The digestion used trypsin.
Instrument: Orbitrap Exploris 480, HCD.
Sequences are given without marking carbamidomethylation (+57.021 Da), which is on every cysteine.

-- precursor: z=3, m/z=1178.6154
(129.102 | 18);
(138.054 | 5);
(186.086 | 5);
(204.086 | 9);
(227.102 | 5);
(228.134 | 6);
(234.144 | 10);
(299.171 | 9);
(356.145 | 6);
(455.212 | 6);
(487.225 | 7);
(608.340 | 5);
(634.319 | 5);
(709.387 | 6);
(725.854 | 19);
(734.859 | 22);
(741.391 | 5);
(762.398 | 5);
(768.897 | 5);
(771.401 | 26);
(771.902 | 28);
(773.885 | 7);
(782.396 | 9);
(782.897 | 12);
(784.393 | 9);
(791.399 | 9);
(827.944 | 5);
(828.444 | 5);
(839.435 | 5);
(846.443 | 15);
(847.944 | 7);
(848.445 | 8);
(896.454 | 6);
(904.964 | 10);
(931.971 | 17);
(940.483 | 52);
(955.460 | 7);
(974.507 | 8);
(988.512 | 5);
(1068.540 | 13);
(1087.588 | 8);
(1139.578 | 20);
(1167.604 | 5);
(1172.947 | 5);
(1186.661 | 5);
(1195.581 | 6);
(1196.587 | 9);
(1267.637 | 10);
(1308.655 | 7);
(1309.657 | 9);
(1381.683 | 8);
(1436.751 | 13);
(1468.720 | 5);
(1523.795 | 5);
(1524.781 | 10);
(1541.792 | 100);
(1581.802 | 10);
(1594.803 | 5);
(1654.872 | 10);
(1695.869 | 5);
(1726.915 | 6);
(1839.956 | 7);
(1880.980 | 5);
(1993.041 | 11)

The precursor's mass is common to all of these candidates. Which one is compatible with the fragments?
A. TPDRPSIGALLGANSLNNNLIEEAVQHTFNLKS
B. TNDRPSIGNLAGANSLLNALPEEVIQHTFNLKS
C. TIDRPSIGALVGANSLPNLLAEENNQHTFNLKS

Best fit: B
The b and y ion matches total 7 for A, 28 for B and 6 for C.

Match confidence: 99%
Peak identities: 186.09 -> internal AN; 227.10 -> internal PE; 228.13 -> internal NL; 234.14 -> y2; 299.17 -> internal NLA; 356.15 -> internal PEE; 455.21 -> internal PEEV; 487.23 -> b4; 608.34 -> y5; 634.32 -> b13++; 709.39 -> y6; 725.85 -> b15-H2O++; 734.86 -> b15++; 762.40 -> y13-H2O++; 771.40 -> y13++; 771.90 -> y13++ isotope; 782.40 -> b16-H2O++; 782.90 -> b16-H2O++ isotope; 784.39 -> b7; 791.40 -> b16++; 827.94 -> y14++; 828.44 -> y14++ isotope; 839.44 -> b17-NH3++; 846.44 -> y7; 847.94 -> b17++; 848.45 -> b17++ isotope; 896.45 -> b18-NH3++; 904.96 -> b18++; 931.97 -> b19-NH3++; 940.48 -> b19++; 955.46 -> b9; 974.51 -> y8; 988.51 -> b20-NH3++; 1068.54 -> b10; 1087.59 -> y9; 1139.58 -> b11; 1172.95 -> prec-NH3+++; 1186.66 -> y10; 1267.64 -> b13; 1381.68 -> b14; 1468.72 -> b15; 1523.80 -> y13-H2O; 1541.79 -> y13; 1581.80 -> b16; 1654.87 -> y14; 1839.96 -> y16; 1993.04 -> b20